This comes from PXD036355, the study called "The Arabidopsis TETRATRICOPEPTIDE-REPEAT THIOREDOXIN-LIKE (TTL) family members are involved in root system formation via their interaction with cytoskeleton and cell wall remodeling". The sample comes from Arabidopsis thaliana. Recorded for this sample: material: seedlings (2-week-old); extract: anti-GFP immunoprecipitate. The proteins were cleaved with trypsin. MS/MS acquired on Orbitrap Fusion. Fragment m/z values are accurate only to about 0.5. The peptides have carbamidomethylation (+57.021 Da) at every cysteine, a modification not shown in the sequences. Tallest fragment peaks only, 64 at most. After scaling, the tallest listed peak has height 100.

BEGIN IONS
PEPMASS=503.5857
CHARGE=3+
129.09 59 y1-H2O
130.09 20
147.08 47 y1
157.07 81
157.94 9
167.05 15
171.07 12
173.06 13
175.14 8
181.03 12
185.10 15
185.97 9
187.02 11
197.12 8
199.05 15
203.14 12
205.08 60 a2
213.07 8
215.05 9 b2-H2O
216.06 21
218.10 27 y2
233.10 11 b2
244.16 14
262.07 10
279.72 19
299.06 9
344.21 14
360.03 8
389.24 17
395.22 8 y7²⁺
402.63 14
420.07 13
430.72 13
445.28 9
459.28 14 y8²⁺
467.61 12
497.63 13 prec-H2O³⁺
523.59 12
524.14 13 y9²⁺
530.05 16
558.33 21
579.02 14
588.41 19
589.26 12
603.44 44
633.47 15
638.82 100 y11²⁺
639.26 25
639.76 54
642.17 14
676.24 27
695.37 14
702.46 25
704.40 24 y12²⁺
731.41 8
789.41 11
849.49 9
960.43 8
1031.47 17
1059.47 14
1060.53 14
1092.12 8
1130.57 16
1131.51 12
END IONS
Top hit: TMTEEERAPFVAK
Confidence in the match: almost certain, 99%
Modifications: none; Calculated mass: 1507.7341 Da; Intensity explained: 31%; Cleavages seen: 7 of 12